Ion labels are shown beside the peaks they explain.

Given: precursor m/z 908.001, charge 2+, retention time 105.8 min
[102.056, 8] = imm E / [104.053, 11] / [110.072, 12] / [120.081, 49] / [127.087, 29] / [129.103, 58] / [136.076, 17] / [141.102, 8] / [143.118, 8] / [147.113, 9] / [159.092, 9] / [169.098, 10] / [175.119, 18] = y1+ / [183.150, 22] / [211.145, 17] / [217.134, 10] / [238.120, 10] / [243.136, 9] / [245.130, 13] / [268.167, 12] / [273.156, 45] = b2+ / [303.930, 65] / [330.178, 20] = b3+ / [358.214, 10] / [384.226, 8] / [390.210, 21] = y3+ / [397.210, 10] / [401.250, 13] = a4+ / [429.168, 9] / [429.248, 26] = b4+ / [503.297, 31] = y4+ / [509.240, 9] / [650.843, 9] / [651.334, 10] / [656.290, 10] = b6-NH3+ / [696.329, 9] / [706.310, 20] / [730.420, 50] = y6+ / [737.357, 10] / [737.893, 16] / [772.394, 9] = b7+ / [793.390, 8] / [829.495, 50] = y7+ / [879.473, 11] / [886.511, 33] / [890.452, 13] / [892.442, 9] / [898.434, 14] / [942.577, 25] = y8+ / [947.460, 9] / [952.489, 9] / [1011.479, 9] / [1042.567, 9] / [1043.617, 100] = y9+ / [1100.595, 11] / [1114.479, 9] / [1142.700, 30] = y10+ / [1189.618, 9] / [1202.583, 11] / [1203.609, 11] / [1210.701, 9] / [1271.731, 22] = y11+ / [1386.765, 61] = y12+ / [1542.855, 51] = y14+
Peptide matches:
* TK[Carbamyl]GVDEVTIVNILTNR - 85%
Modified residues: carbamylation on K2
Formula: C77H135N23O27
Theoretical neutral mass: 1813.9898 Da
Intensity explained: 46%
Backbone bonds with an ion: 12 of 15
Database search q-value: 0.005
Protein match: Annexin A2 (Anxa2, P07356)
Species: Mus musculus
Stretches of unproven order: T1-K2, N11-I12, T14-N15

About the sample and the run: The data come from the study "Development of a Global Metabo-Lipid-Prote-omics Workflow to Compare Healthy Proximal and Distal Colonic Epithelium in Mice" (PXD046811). The sample derives from Mus musculus. The sample: genotype: wild type; health: healthy. Proteolysis was carried out with trypsin. The measurements used Q Exactive HF-X as the mass spectrometer and HCD for fragmentation.